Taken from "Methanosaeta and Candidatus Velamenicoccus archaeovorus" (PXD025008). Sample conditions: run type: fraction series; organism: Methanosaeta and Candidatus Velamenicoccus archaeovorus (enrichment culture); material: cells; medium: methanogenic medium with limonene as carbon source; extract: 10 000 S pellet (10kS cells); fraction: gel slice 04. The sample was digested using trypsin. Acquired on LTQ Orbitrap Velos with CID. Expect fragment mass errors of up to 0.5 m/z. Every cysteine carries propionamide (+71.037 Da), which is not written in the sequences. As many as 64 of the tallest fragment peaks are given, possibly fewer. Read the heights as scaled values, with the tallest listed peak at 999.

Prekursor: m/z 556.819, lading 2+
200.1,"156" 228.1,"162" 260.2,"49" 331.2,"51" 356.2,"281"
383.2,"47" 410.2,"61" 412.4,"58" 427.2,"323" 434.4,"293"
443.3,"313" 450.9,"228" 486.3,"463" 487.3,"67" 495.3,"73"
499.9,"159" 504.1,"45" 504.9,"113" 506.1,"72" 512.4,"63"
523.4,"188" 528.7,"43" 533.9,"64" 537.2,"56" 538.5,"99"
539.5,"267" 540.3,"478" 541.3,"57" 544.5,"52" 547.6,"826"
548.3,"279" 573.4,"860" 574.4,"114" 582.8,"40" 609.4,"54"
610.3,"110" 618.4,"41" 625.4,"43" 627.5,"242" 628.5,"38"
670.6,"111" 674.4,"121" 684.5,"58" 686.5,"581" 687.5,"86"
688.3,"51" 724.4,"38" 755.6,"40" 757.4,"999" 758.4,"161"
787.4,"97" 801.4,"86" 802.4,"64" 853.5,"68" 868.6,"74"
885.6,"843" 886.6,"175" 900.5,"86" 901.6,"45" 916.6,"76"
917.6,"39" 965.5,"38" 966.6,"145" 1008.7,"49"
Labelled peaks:
mz,ion
260.2,y(2)
486.3,y(4)
573.4,y(5)
686.5,y(6)
757.4,y(7)
885.6,y(8)
443.3,y(8)^2
499.9,y(9)^2
228.1,b(2)
356.2,b(3)
427.2,b(4)
540.3,b(5)
627.5,b(6)
724.4,b(7)
853.5,b(8)
966.6,b(9)
868.6,y(8)-NH3
434.4,y(8)-H2O^2
410.2,b(4)-NH3
523.4,b(5)-NH3
609.4,b(6)-H2O
610.3,b(6)-NH3
200.1,a(2)
512.4,a(5)
547.6,precursor-H2O^2
487.3,y(4) isotope
541.3,b(5) isotope
574.4,y(5) isotope
628.5,b(6) isotope
687.5,y(6) isotope
758.4,y(7) isotope
886.6,y(8) isotope
Possible sequences:
  NLQALSPEIK | almost certain
Modifications: none | Monoisotopic mass: 1111.6237 Da | Share of listed intensity explained: 76% | Bond coverage: 9 of 9 | Order not shown by the fragments: none